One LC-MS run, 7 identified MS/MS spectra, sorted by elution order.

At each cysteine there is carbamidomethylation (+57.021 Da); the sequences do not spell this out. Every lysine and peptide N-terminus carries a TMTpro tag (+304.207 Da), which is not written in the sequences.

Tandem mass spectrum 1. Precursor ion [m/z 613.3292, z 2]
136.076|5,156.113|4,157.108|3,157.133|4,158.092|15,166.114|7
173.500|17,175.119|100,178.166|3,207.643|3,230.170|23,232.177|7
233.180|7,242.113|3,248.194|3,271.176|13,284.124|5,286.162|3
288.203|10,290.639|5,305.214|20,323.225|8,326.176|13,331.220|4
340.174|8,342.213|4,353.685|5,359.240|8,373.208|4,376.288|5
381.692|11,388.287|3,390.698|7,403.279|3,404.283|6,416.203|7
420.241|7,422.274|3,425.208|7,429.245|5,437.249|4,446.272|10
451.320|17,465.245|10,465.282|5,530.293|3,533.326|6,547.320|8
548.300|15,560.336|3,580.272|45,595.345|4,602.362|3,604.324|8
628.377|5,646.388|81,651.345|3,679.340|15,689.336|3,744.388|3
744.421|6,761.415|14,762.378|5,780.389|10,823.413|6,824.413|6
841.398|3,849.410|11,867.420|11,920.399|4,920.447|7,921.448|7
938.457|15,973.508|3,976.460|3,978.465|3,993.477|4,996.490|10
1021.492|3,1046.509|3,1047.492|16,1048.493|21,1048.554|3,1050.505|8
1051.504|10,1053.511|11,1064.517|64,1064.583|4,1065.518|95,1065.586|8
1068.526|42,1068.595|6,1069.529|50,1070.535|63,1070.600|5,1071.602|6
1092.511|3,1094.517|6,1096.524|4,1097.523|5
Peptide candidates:
1. CDVTSALR [99%]
Modified residues: only the fixed ones | Molecular formula: C44[13C]7H89N13[15N]2O17S | Theoretical neutral mass: 1224.6457 Da | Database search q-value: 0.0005 | Protein: Neurofilament heavy polypeptide (Nefh, P16884) | Protein positions: 261-268 | Precursor neutral mass: 1224.644 Da
Explained peaks: y1-18 (157.11), y1-17 (158.09), y1 (175.12), y2-17 (271.18), y2 (288.20), cleaved tag (305.21), y3-17 (342.21), y3 (359.24), internal TSAL (373.21), y4-17 (429.25), a1 (437.25), y4 (446.27), b1 (465.25), y5-17 (530.29), y5 (547.32), b2 (580.27), p-18(2+) (604.32), y6-18 (628.38), y6 (646.39), a3 (651.35), b3 (679.34), y7-17 (744.39), y7 (761.42), b4-18 (762.38), b4 (780.39), b5-18 (849.41), b5 (867.42), b6-18 (920.45), b6-18 13C (921.45), b6 (938.46)

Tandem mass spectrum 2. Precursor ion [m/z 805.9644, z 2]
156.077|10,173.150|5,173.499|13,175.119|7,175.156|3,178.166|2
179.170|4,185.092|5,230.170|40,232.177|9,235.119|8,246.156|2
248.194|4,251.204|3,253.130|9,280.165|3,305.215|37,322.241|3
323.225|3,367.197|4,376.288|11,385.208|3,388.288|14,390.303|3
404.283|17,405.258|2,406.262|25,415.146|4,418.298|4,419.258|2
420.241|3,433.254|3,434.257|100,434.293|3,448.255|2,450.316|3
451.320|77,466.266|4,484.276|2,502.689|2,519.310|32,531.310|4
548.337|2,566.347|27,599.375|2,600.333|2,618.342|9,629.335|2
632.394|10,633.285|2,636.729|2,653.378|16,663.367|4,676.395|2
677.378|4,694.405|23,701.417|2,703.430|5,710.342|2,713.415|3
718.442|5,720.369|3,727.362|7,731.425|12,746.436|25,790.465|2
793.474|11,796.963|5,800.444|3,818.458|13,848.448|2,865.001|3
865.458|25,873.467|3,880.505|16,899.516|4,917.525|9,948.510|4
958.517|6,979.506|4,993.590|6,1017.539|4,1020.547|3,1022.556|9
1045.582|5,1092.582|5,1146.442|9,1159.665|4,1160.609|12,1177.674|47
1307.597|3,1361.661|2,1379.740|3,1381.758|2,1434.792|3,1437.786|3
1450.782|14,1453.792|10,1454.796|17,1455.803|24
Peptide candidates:
1. EPSLSVQDK [99%]
Modified residues: only the fixed ones | Molecular formula: C58[13C]14H121N13[15N]4O23 | Theoretical neutral mass: 1609.9172 Da | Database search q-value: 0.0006 | Precursor neutral mass: 1609.914 Da
Explained peaks: internal PS (185.09), cleaved tag (305.22), internal PSLS (385.21), a1 (406.26), b1 (434.26), y1-17 (434.29), y1 (451.32), internal PSLSV (484.28), b2 (531.31), y2-18 (548.34), y2 (566.35), b3-18 (600.33), b3 (618.34), y3-18 (676.40), y3-17 (677.38), y3 (694.41), a4 (703.43), b4-18 (713.42), b4 (731.43), a5 (790.47), y4 (793.47), p-18(2+) (796.96), b5-18 (800.44), b5 (818.46), y5 (880.51), b6-18 (899.52), b6 (917.53), y6 (993.59), b7 (1045.58), y8-18 (1159.67), b8 (1160.61), y8 (1177.67)

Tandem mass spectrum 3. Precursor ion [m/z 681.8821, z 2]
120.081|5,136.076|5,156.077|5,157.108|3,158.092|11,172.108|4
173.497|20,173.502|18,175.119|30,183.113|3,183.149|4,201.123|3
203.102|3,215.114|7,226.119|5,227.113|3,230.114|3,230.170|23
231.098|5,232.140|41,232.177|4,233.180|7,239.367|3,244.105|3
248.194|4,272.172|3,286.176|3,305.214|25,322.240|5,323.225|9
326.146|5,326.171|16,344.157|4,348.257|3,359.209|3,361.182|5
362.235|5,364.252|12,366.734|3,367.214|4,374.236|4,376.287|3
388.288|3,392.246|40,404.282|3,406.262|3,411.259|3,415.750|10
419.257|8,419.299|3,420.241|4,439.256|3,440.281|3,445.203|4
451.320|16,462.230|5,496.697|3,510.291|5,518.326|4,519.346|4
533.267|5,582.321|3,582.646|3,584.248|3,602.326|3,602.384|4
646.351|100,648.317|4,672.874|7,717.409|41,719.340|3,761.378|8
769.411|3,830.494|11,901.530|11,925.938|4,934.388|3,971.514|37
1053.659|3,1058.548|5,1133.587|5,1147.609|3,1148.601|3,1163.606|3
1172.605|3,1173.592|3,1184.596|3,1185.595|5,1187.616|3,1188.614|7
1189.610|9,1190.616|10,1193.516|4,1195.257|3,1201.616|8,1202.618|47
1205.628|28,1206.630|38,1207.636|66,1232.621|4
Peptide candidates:
1. SPLDLATEGR [99%]
Modified residues: only the fixed ones | Molecular formula: C52[13C]7H100N14[15N]2O20 | Theoretical neutral mass: 1361.7475 Da | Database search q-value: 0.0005 | Protein: E3 ubiquitin-protein ligase MIB2 (Mib2, Q68LP1) | Protein positions: 786-795 | Precursor neutral mass: 1361.750 Da
Explained peaks: y1-18 (157.11), y1-17 (158.09), y1 (175.12), y2-17 (215.11), y2 (232.14), internal LAT (286.18), cleaved tag (305.21), internal PLD (326.17), y3-17 (344.16), y3 (361.18), a1 (364.25), b1 (392.25), internal PLDL (439.26), y4-17 (445.20), y4 (462.23), internal PLDLA (510.29), y5 (533.27), b3 (602.38), y6 (646.35), p-18(2+) (672.87), b4 (717.41), y7 (761.38), b5 (830.49), b6 (901.53), y9 (971.51)

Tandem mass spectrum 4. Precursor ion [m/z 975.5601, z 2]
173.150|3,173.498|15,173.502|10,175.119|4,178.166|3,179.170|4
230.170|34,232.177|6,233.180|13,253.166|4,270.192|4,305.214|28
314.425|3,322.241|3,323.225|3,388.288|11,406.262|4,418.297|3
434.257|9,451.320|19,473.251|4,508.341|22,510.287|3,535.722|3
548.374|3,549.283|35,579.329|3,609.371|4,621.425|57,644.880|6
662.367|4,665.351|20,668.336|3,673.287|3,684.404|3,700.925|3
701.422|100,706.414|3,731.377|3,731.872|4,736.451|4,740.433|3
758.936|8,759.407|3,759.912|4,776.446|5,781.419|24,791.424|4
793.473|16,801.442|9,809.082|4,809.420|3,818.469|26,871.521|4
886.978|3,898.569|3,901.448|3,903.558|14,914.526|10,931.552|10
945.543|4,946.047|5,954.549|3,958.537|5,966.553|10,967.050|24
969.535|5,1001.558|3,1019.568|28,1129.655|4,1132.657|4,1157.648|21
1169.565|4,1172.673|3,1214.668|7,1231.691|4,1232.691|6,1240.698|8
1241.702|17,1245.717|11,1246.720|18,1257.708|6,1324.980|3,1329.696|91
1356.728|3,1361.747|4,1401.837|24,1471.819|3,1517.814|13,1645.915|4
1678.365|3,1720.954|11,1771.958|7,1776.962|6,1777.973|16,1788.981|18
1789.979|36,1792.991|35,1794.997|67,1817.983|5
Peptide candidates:
1. EDLRLPEGDLGK [99%]
Modified residues: only the fixed ones | Molecular formula: C73[13C]14H146N18[15N]4O27 | Theoretical neutral mass: 1949.1079 Da | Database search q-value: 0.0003 | Precursor neutral mass: 1949.106 Da
Explained peaks: internal LR (270.19), cleaved tag (305.21), a1 (406.26), b1 (434.26), y1 (451.32), y2 (508.34), y7(2+) (510.29), b2 (549.28), b7(2+) (579.33), y3 (621.43), y9(2+) (644.88), b3 (662.37), b9(2+) (665.35), y10(2+) (701.42), y4 (736.45), y11(2+) (758.94), y5-17 (776.45), y5 (793.47), b4-17 (801.44), b4 (818.47), a5 (903.56), b5-17 (914.53), b5 (931.55), p-18(2+) (966.55), p-17(2+) (967.05), y7-18 (1001.56), y7 (1019.57), a7 (1129.66), y8 (1132.66), b7 (1157.65), b8 (1214.67), b9 (1329.70), y10 (1401.84)

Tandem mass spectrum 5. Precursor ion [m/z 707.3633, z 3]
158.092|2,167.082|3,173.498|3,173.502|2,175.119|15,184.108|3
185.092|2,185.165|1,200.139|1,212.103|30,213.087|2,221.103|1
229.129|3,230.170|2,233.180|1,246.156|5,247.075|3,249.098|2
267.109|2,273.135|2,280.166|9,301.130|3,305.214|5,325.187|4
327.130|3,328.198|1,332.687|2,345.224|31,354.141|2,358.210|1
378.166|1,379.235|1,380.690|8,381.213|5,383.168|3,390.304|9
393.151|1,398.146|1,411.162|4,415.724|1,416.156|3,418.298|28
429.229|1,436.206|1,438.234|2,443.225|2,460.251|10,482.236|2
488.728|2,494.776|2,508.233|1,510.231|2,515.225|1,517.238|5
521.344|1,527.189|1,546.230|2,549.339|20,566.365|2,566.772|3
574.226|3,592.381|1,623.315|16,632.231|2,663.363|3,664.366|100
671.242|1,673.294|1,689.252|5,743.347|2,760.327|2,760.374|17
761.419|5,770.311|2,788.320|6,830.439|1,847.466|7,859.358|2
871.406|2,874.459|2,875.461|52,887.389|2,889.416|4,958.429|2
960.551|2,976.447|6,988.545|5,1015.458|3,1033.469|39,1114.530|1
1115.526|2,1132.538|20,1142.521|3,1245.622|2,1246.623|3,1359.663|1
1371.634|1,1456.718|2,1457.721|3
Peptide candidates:
1. IMDPNIVGSEHYDVAR [99%]
Modified residues: only the fixed ones | Molecular formula: C86[13C]7H147N23[15N]2O29S | Theoretical neutral mass: 2119.0693 Da | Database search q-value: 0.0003 | Precursor neutral mass: 2119.068 Da
Explained peaks: y1-17 (158.09), y1 (175.12), internal PN-28 (184.11), internal DP-28 (185.09), internal PN (212.10), internal DP (213.09), y2-17 (229.13), y2 (246.16), internal MD (247.08), internal EH-18 (249.10), internal EH (267.11), internal HY-28 (273.14), internal HY (301.13), cleaved tag (305.21), internal PNI (325.19), internal DPN (327.13), y3-17 (328.20), y3 (345.22), internal SEH (354.14), internal YDV (378.17), y6(2+) (380.69), a1 (390.30), internal GSEH (411.16), internal HYD (416.16), b1 (418.30), y7-18(2+) (436.21), y4-17 (443.23), y4 (460.25), y8(2+) (488.73), y9-18(2+) (508.23), internal HYDV (515.23), y9(2+) (517.24), a2 (521.34), b2 (549.34), y10(2+) (566.77), y5 (623.32), b3 (664.37), y6-17 (743.35), y6 (760.37), b4 (761.42), a5 (847.47), y7-18 (871.41), b5 (875.46), y7 (889.42), y8-18 (958.43), a6 (960.55), y8 (976.45), b6 (988.55), y9-18 (1015.46), y9 (1033.47), y10-18 (1114.53), y10-18 13C (1115.53), y10 (1132.54), y11 (1245.62), y11 13C (1246.62), y12 (1359.66), y13 (1456.72), y13 13C (1457.72)

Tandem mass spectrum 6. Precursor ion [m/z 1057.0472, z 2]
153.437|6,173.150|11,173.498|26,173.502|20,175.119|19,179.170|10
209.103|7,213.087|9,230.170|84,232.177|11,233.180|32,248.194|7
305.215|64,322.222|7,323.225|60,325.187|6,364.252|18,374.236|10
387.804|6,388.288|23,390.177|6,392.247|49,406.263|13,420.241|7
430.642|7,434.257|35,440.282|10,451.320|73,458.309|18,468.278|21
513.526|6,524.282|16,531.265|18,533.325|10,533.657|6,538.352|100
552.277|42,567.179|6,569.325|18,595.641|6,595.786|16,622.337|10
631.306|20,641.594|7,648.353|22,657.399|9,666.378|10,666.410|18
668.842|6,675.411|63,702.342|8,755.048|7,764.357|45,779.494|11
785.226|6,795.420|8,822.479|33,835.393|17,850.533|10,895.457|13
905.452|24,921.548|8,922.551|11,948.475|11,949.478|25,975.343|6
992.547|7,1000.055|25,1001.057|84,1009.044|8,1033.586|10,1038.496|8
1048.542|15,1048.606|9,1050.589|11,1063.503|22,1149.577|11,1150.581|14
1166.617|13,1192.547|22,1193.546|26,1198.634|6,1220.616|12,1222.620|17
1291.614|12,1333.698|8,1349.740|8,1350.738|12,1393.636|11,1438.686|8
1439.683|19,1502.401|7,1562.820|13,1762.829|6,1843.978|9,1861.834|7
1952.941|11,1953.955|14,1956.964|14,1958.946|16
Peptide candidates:
1. SCPDAIDEVFHSK [99%]
Modified residues: only the fixed ones | Molecular formula: C80[13C]14H147N19[15N]4O29S | Theoretical neutral mass: 2112.0807 Da | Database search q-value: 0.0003 | Precursor neutral mass: 2112.080 Da
Explained peaks: cleaved tag (305.22), a1 (364.25), b1 (392.25), y1 (451.32), a2 (524.28), y2 (538.35), b2 (552.28), y3-18 (657.40), y3 (675.41), b4 (764.36), y4 (822.48), b5 (835.39), y5 (921.55), b6 (948.48), p-17(2+) (1048.54), y6 (1050.59), b7 (1063.50), b8 (1192.55), b8 13C (1193.55), b9 (1291.61), y9 (1349.74), y9 13C (1350.74), b10 (1438.69)

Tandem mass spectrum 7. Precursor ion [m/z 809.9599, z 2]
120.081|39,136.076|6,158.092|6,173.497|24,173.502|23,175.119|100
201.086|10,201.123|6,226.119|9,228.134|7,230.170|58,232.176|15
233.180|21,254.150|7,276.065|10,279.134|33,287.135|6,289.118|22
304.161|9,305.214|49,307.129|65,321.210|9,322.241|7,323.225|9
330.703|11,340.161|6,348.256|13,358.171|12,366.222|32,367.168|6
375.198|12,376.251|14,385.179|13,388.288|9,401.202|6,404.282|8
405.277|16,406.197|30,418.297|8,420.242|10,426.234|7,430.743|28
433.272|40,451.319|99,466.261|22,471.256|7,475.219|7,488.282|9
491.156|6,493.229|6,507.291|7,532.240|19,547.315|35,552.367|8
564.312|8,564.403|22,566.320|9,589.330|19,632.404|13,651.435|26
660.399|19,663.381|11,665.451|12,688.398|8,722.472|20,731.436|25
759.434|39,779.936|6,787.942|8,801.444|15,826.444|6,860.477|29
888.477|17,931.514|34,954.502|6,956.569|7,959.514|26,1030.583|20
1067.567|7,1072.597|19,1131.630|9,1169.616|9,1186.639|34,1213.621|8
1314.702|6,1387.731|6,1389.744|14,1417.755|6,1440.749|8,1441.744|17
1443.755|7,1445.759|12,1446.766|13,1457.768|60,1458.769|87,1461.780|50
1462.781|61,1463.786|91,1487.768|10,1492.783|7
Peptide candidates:
1. QNLAEAVTLAER [99%]
Modified residues: only the fixed ones | Molecular formula: C63[13C]7H120N18[15N]2O23 | Theoretical neutral mass: 1617.9011 Da | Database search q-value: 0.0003 | Protein: Golgin subfamily A member 5 (Golga5, Q3ZU82) | Protein positions: 384-395 | Precursor neutral mass: 1617.905 Da
Explained peaks: y1-17 (158.09), y1 (175.12), y2-17 (287.14), y2 (304.16), cleaved tag (305.21), y3-17 (358.17), y3 (375.20), internal EAVT (401.20), a1 (405.28), b1 (433.27), y4-17 (471.26), y4 (488.28), b2 (547.32), y5 (589.33), a3 (632.40), b3 (660.40), y6 (688.40), b4 (731.44), y7 (759.43), p-17(2+) (801.44), b5 (860.48), y8 (888.48), b6 (931.51), y9 (959.51), b7 (1030.58), y10 (1072.60), b8 (1131.63), y11-17 (1169.62), y11 (1186.64)

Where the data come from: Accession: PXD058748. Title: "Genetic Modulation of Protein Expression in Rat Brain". Sample organism: Rattus norvegicus. Brain proteomes of two parental rat strains and 29 HXB/BXH recombinant inbred strains were profiled by TMT-based proteomics to map genetic regulation of protein expression. Runs are fractions of pooled TMT-labelled samples, so individual strains are mixed within each run. Protease used: trypsin. How were the spectra acquired? On Orbitrap Fusion, using HCD.